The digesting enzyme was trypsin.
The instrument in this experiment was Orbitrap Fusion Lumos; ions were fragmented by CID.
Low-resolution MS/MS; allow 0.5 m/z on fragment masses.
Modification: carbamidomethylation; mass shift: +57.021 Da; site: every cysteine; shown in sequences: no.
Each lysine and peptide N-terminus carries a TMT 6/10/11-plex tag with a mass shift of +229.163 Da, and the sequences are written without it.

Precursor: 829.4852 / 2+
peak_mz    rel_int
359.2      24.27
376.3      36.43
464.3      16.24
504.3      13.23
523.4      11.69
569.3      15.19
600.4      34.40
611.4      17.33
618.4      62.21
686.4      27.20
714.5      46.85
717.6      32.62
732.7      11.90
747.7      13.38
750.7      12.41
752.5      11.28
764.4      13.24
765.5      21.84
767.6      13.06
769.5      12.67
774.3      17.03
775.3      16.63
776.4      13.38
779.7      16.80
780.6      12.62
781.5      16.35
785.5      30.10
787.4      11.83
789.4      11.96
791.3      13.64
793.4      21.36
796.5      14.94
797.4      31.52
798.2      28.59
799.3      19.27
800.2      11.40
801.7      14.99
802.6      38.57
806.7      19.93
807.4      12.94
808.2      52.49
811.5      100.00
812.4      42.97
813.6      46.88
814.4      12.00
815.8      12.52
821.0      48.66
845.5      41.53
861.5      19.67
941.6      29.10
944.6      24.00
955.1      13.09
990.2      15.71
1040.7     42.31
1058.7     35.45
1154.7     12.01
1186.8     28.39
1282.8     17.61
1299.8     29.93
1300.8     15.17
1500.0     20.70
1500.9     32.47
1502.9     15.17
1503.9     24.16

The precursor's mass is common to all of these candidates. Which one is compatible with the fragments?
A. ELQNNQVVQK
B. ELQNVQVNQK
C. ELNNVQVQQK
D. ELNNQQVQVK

Final answer: B, ELQNVQVNQK. b and y ions that find a matching peak: 11 for A, 17 for B, 8 for C and 5 for D.

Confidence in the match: 0.99
Assignments:
  376.3 y1
  504.3 y2
  618.4 y3
  717.6 y4
  845.5 y5
  944.6 y6
  1058.7 y7
  1186.8 y8
  1299.8 y9
  359.2 b1
  600.4 b3
  714.5 b4
  813.6 b5
  941.6 b6
  1040.7 b7
  1154.7 b8
  796.5 b5-NH3
  686.4 a4
  1282.8 b9 or y9-NH3
  1300.8 y9 isotope